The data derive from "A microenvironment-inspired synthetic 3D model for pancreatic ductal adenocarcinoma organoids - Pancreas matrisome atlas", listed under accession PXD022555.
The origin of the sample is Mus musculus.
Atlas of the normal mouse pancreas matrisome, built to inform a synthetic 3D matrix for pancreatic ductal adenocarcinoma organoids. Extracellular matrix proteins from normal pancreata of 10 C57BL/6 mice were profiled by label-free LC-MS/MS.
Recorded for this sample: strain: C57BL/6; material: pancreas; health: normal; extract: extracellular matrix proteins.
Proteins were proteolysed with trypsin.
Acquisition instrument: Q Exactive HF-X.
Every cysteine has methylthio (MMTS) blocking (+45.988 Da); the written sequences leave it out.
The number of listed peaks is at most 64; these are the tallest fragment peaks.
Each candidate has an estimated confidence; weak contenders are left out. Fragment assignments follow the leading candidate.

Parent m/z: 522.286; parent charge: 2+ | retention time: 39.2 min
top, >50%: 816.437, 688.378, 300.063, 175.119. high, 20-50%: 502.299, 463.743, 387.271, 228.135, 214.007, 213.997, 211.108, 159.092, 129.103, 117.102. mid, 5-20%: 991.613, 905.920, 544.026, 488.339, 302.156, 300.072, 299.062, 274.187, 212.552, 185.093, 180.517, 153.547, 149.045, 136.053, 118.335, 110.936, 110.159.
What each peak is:
175.12  y1 +R
274.19  y2 +V
387.27  y3 +I
502.30  y4 +D
688.38  y5 +W
816.44  y6 +Q
228.14  b2 +VQ
463.74  y7-H2O 2+
211.11  b2-NH3
159.09  immonium W
Assignment: VQQWDIVR, secure, 99%
PTMs: none | Molecular formula: C47H74N14O13 | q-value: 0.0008 | Protein match: Transmembrane emp24 domain-containing protein 11 (Tmed11, Q9D2R4) | Protein's organism: Mus musculus